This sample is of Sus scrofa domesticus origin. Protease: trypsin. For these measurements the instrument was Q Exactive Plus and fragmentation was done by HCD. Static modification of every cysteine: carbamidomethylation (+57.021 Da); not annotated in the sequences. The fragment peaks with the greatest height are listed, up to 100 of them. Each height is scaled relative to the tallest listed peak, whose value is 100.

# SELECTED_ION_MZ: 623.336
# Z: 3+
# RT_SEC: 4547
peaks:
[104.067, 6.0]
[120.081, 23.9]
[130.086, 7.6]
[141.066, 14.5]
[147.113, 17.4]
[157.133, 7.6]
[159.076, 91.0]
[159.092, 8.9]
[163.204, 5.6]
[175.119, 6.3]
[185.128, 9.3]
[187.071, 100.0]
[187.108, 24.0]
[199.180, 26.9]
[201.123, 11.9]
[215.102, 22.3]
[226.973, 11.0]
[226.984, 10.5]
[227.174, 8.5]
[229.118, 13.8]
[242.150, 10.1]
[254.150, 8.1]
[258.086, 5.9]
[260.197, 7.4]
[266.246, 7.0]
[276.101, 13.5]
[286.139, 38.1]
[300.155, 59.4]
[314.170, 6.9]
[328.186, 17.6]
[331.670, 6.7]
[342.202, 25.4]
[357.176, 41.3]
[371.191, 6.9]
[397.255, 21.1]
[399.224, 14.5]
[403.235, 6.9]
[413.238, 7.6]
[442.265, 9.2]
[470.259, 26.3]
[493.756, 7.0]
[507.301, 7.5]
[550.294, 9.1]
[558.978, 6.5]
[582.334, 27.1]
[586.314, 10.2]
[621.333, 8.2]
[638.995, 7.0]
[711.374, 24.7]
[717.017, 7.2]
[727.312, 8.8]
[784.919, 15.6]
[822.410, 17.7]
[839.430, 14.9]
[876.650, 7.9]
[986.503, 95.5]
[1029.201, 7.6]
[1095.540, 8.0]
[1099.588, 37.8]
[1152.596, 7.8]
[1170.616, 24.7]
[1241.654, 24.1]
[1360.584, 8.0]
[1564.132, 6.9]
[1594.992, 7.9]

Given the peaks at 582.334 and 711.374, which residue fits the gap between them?
The distance between the peaks is 129.040, which fits the residue mass of glutamate (E), 129.043.

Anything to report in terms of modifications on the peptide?
Modifications to report: none.

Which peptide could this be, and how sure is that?
* DALLDVAALFQEGQHLK (0.99)

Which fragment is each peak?
* 147.113 = y1
* 260.197 = y2
* 397.255 = y3
* 582.334 = y5
* 711.374 = y6
* 839.430 = y7
* 986.503 = y8
* 493.756 = y8++
* 1099.588 = y9
* 550.294 = y9++
* 1170.616 = y10
* 1241.654 = y11
* 621.333 = y11++
* 784.919 = y14++
* 187.071 = b2
* 300.155 = b3
* 413.238 = b4
* 130.086 = y1-NH3
* 507.301 = y4-H2O
* 822.410 = y7-NH3
* 1152.596 = y10-H2O
* 159.076 = a2
* 157.133 = int. AL-CO
* 185.128 = int. AL
* 187.108 = int. DV-CO
* 199.180 = int. LL-CO
* 201.123 = int. LD-CO
* 215.102 = int. DV
* 227.174 = int. LL
* 229.118 = int. LD
* 242.150 = int. VAA
* 286.139 = int. DVA
* 328.186 = int. LDV
* 342.202 = int. LLD
* 357.176 = int. DVAA
* 399.224 = int. LDVA
* 403.235 = int. AALF
* 120.081 = F immonium

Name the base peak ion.
Peak at m/z 187.071, assigned b2: the first 2 residues (DA), charge 1+.